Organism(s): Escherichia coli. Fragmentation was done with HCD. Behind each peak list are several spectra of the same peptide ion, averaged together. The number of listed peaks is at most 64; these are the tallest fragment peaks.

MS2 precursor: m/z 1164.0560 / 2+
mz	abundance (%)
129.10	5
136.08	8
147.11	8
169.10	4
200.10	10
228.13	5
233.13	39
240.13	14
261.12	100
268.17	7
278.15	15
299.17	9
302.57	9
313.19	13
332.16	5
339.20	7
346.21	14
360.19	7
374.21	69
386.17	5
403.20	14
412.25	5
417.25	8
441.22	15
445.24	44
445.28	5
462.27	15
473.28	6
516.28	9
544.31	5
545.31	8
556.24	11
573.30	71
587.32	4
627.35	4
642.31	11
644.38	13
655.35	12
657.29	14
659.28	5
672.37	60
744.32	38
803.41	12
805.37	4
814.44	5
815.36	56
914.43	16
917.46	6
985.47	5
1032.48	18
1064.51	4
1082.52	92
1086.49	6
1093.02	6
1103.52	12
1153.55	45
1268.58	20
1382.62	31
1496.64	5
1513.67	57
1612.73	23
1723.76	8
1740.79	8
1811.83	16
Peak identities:
147.11: y1
278.15: y2
441.22: y3
556.24: y4
657.29: y5
744.32: y6
815.36: y7
914.43: y8
985.47: y9
1082.52: y10
1153.55: y11
1268.58: y12
1382.62: y13
1513.67: y14
1612.73: y15
1740.79: y16
1811.83: y17
1093.02: y20^2+
240.13: b2
403.20: b3
516.28: b4
587.32: b5
814.44: b7
129.10: y1-H2O
261.12: y2-NH3
1064.51: y10-H2O
1496.64: y14-NH3
1723.76: y16-NH3
169.10: internal-AP
200.10: internal-AQ
228.13: internal-QV
268.17: internal-PAV
299.17: internal-AQV
313.19: internal-IAQ
339.20: internal-APAV
374.21: internal-PYI
412.25: internal-IAQV
445.24: internal-PYIA
573.30: internal-PYIAQ
672.37: internal-PYIAQV
136.08: Y immonium
Interpretation: [+43.0058]-VPYIAQVMNDAPAVASTDYMK
Probability: 0.99
Other contenders: nothing close
Modified residues: carbamylation on the N-terminus
Intensity explained: 81%
Backbone bonds with an ion: 20 of 20
Source protein: Pyruvate dehydrogenase E1 component (aceE, P0AFG8)
Position in protein: 786-806
Order not fixed by the main ion series: none